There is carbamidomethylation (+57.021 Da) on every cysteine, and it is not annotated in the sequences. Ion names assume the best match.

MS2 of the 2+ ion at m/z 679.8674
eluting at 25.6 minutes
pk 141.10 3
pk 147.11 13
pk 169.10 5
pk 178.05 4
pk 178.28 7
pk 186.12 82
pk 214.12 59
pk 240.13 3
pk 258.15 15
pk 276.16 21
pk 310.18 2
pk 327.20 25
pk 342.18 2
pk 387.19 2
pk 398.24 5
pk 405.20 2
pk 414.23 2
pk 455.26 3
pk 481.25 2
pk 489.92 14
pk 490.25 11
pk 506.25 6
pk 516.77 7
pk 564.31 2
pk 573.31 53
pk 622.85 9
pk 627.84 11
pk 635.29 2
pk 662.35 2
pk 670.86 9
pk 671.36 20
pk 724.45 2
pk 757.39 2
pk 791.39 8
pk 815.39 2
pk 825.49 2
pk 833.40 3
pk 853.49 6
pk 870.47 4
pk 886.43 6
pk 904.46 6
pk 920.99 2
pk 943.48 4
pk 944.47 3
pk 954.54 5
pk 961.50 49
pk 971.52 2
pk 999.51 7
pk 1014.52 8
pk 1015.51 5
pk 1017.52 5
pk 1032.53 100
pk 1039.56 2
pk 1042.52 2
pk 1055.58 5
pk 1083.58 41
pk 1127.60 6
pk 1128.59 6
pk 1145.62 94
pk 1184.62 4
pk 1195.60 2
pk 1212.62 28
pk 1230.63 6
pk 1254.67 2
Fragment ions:
mz,ion
147.11,y1
276.16,y2
405.20,y3
506.25,y4
635.29,y5
791.39,y6
961.50,y8
481.25,y8 2+
1032.53,y9
516.77,y9 2+
1145.62,y10
573.31,y10 2+
622.85,y11 2+
214.12,b2
327.20,b3
398.24,b4
455.26,b5
724.45,b7
853.49,b8
954.54,b9
1083.58,b10
1212.62,b11
258.15,y2-H2O
387.19,y3-H2O
943.48,y8-H2O
944.47,y8-NH3
1014.52,y9-H2O
1015.51,y9-NH3
1127.60,y10-H2O
1128.59,y10-NH3
564.31,y10-H2O 2+
310.18,b3-NH3
1195.60,b11-NH3
186.12,a2
825.49,a8
1055.58,a10
1184.62,a11
670.86,parent-H2O 2+
671.36,parent-NH3 2+
Best candidate: NVIAGIRETEEK
Estimated probability: 0.99
Mods: none | Molecular formula: C57H99N17O21 | Monoisotopic mass: 1357.7201 Da | Mass error: +0.1 ppm | Matched intensity: 86% | Backbone bonds with an ion: 11 of 11 | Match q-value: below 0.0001 | Measured neutral mass: 1357.720 Da

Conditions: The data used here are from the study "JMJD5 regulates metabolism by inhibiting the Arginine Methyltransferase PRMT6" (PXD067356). The study covers Homo sapiens and Mus musculus. Sample conditions: genotype: JMJD5 wild type. Proteins were cut into peptides with trypsin. How were the spectra acquired? On Orbitrap Fusion Lumos, using HCD.